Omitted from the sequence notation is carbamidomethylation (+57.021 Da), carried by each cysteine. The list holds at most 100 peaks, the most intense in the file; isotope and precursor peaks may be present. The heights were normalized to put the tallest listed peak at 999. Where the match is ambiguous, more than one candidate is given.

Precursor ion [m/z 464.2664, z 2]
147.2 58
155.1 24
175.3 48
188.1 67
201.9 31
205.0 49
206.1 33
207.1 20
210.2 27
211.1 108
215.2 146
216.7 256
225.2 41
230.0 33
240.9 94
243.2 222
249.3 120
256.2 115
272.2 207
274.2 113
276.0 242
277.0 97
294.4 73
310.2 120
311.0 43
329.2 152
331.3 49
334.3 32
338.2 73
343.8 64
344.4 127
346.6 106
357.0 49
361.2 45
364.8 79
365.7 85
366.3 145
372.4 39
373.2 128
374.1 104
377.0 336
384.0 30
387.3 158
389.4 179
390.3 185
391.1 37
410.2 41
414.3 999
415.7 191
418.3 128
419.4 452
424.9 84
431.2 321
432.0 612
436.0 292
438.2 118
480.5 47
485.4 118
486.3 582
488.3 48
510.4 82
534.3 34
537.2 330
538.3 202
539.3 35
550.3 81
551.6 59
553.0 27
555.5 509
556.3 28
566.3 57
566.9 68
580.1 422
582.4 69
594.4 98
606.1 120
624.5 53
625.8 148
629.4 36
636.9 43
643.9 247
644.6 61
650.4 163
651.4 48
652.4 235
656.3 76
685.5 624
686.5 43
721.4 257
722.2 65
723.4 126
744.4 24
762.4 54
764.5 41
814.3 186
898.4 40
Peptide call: LEAQLTPR 0.99
Modified residues: none; Elemental formula: C40H70N12O13; Theoretical neutral mass: 926.5185 Da; Error: -0.3 ppm; Taxon: Homo sapiens; Termini: one end was not made by the enzyme
Peak assignments:
m/z 175.3: y1
m/z 215.2: a2
m/z 225.2: b2-H2O
m/z 243.2: b2
m/z 272.2: y2
m/z 373.2: y3
m/z 486.3: y4
m/z 555.5: b5
m/z 656.3: b6
m/z 685.5: y6
m/z 686.5: y6 M+1

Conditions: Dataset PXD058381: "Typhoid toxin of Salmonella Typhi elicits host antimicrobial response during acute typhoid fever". Species: Homo sapiens. Sample details: material: blood plasma, immunodepleted of 14 abundant proteins. enzyme=trypsin. Instrument: LTQ Orbitrap Elite; fragmentation: CID. Fragment masses are of low resolution, good to about 0.5 m/z.